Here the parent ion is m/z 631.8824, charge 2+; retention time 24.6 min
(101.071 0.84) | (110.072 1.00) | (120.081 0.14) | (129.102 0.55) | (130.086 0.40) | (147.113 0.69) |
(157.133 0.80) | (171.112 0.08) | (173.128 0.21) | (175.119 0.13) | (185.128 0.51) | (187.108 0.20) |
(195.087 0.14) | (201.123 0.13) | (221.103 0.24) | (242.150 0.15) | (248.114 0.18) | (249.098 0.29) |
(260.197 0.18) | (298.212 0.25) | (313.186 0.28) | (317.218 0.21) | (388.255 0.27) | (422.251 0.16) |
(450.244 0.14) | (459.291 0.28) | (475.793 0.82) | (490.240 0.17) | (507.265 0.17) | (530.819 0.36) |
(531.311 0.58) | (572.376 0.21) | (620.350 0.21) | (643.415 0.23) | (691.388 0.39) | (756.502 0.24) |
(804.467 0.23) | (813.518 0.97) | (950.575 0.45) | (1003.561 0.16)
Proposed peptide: AIQHGLAIAAGIK
Assignment confidence: confident, 99%
Mods: none
Molecular formula: C57H99N17O15
Intensity explained: 86%
Backbone bonds with an ion: 11 of 12
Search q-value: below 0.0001
Neutral mass: 1261.750 Da
Fragment annotation:
* 147.11 = y1
* 260.20 = y2
* 317.22 = y3
* 388.26 = y4
* 459.29 = y5
* 572.38 = y6
* 643.42 = y7
* 756.50 = y8
* 813.52 = y9
* 950.58 = y10
* 475.79 = y10^2
* 185.13 = b2
* 313.19 = b3
* 450.24 = b4
* 507.27 = b5
* 620.35 = b6
* 691.39 = b7
* 804.47 = b8
* 1003.56 = b11
* 129.10 = y1-18
* 130.09 = y1-17
* 531.31 = y11-17^2
* 490.24 = b5-17
* 157.13 = a2
* 422.25 = a4
* 171.11 = int GL
* 195.09 = int HG
* 242.15 = int IQ
* 298.21 = int LAI
* 101.07 = immonium Q
* 110.07 = immonium H

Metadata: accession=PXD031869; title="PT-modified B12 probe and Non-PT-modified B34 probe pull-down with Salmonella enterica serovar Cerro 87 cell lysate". Sample: Salmonella enterica subsp. enterica serovar Cerro. Streptavidin bead pull-down with biotinylated DNA probes, SDS-PAGE, in-gel trypsin digestion, Strata X desalting, nano-LC C18 (44 min gradient), Q Exactive HCD MS/MS, Mascot search. The sample: strain: Cerro 87; material: cell lysate pull-down; medium: LB; treatment: PT-modified DNA probe B12 pull-down. Digestion of the proteins employed trypsin. Run on Q Exactive.